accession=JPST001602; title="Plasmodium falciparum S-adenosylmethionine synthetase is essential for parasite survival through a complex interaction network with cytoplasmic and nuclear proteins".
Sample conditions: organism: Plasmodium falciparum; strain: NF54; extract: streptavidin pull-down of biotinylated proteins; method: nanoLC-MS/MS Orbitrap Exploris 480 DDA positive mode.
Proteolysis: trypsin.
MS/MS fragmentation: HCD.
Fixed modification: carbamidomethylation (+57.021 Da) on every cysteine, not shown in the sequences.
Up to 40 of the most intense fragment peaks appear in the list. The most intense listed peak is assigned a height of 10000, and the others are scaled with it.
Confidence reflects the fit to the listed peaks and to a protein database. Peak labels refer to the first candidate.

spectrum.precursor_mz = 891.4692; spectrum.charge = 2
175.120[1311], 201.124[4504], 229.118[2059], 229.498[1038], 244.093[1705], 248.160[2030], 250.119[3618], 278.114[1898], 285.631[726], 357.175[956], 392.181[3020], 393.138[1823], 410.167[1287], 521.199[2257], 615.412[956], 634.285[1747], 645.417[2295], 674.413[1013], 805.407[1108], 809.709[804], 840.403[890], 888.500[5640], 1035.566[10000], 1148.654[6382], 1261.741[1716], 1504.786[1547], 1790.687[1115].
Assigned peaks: 175.120 y1 +R, 645.417 y5, 888.500 y8 +GAD, 1035.566 y9 +F, 1148.654 y10 +I, 1261.741 y11 +L, 278.114 b2 +NY, 393.138 b3 +D, 521.199 b4 +Q, 634.285 b5 +L, 250.119 a2, 201.124 int DI-CO, 229.118 int DI, 244.093 int DQ, 357.175 int DQL
Top hit: NYDQLIFGADIMLLR
Reliability: 99%
Matched intensity: 76%
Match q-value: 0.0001
Observed mass: 1780.924 Da
Residues the ladder does not order: N1-Y2, G8-D10, I11-L14